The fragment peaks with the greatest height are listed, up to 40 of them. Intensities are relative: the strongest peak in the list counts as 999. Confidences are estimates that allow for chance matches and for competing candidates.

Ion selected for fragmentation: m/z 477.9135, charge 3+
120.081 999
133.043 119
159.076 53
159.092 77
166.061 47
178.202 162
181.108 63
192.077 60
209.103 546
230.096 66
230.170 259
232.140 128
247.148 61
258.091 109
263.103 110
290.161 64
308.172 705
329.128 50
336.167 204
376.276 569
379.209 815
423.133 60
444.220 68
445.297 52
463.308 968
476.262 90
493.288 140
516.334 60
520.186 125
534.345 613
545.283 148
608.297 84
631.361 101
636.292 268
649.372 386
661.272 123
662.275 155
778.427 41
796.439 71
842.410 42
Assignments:
- 376.276: y1
- 463.308: y2
- 534.345: y3
- 649.372: y4
- 796.439: y5
- 209.103: b2
- 308.172: b3
- 379.209: b4
- 476.262: b5
- 636.292: b6
- 445.297: y2-H2O
- 516.334: y3-H2O
- 631.361: y4-H2O
- 778.427: y5-H2O
- 290.161: b3-H2O
- 181.108: a2
- 608.297: a6
- 159.076: internal AS
- 230.096: internal PC[+57.0215]-CO
- 258.091: internal PC[+57.0215]
- 263.103: internal FD
- 329.128: internal APC[+57.0215]
- 423.133: internal C[+57.0215]FD
- 520.186: internal PC[+57.0215]FD
- 120.081: Imm-F
- 133.043: Imm-C(cam)
- 230.170: tag ion
Interpretation: AHVAPC[+57.0215]FDASK[+229.1629] 99%
PTMs: carbamidomethylation on C6 and a TMT 6/10/11-plex tag on K11 | Chemical formula: C60[13C]4H99N16[15N]O18S | Calculated monoisotopic mass: 1430.7179 Da | Error: +0.5 ppm | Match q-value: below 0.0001 | Protein match: Filamin-A (Flna, Q8BTM8) | Protein positions: 1152-1162 | Organism: Mus musculus | Neutral mass: 1430.719 Da

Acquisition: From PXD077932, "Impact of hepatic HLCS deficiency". Sample organism: Mus musculus. Experimental condition: run type: fraction series; material: liver; genotype: Hlcs floxed; time: 24 h fasted; tmt mix: eGFP-injected control and iCre-injected Hlcs liver knockout; fraction: 20. Enzymatic digestion was performed using trypsin. Fragmentation by HCD; spectra measured on Orbitrap Fusion Lumos.